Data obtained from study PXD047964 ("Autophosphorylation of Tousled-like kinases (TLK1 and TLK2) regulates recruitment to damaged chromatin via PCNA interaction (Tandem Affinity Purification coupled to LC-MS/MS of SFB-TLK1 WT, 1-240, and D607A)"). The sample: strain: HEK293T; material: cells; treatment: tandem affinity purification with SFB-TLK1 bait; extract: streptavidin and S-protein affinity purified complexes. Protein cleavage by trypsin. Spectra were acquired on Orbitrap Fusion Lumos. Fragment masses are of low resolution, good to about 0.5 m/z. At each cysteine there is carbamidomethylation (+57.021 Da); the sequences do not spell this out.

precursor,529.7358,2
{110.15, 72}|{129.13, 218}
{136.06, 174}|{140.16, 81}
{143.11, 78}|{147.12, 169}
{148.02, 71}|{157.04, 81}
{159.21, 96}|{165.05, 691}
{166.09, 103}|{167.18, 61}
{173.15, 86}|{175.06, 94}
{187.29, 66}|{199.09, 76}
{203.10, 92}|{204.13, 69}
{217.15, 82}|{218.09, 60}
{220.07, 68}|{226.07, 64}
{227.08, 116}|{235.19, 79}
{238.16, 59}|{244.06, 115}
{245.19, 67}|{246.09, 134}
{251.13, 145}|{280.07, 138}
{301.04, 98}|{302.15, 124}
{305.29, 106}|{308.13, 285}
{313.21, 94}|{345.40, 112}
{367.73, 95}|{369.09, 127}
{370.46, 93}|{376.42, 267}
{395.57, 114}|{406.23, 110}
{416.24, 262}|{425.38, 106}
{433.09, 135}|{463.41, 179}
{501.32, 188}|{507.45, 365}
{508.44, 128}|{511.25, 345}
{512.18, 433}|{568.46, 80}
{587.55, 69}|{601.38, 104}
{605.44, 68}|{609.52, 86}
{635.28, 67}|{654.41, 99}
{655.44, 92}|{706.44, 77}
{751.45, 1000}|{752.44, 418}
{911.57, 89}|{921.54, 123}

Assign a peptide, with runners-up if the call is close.
- M(+15.99)CPFTTSAK | 99%

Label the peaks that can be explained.
147.12 = y1 | 305.29 = y3 | 406.23 = y4 | 507.45 = y5 | 654.41 = y6 | 751.45 = y7 | 376.42 = y7^2 | 911.57 = y8 | 308.13 = b2 | 129.13 = y1-H2O | 635.28 = b5-H2O | 280.07 = a2 | 508.44 = y5+i | 752.44 = y7+i

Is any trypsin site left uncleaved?
Missed cleavages: none.

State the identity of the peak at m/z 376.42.
Assignment for m/z 376.42: y7^2, i.e. the last 7 residues (PFTTSAK), charge 2+.

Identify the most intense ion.
m/z 751.45 corresponds to y7, i.e. the last 7 residues (PFTTSAK), charge 1+.